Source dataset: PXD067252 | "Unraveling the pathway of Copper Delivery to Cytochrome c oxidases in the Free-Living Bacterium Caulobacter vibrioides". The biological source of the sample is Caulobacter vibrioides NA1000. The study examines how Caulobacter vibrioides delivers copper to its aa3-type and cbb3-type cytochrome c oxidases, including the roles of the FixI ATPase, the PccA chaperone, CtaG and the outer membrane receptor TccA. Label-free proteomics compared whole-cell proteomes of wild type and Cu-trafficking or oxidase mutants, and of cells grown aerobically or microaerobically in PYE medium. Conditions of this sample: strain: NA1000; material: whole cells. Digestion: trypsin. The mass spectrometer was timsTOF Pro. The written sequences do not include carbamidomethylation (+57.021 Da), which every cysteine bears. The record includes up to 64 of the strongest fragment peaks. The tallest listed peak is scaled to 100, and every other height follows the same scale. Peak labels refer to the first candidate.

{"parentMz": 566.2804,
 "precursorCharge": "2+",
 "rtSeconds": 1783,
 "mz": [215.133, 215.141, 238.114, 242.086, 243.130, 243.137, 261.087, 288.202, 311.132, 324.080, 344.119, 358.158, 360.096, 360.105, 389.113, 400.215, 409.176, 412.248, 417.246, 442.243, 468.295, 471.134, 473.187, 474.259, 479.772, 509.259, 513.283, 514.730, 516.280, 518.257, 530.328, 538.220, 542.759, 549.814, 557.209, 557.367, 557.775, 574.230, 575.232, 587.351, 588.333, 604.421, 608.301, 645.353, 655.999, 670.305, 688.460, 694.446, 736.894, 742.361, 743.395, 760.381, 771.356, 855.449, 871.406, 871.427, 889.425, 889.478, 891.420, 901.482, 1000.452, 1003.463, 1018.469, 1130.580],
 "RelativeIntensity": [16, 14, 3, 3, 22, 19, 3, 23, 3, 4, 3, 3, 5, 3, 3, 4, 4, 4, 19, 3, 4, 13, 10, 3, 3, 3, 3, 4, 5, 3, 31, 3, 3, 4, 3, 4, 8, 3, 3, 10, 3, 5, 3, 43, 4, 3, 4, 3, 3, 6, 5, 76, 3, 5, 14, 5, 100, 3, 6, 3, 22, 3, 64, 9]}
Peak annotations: 288.202 [y2 +IR], 417.246 [y3 +E], 530.328 [y4 +L], 645.353 [y5 +D], 760.381 [y6 +D], 889.425 [y7 +E], 1018.469 [y8 +E], 243.137 [b2 +LE], 400.215 [y3-NH3], 742.361 [y6-H2O], 871.406 [y7-H2O], 1000.452 [y8-H2O], 215.141 [a2], 358.158 [internal DLE], 360.105 [internal EDD], 473.187 [internal EDDL]
Leading candidate: LEEDDLEIR (secure, 99%)
Mods: none | Matched intensity: 66% | Bonds covered: 7 of 8 | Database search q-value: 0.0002 | Protein: Patatin-like phospholipase (CCNA_03494, A0A0H3CD81) | Location: 38-46 | Measured neutral mass: 1130.546 Da | Stretches of unproven order: I8-R9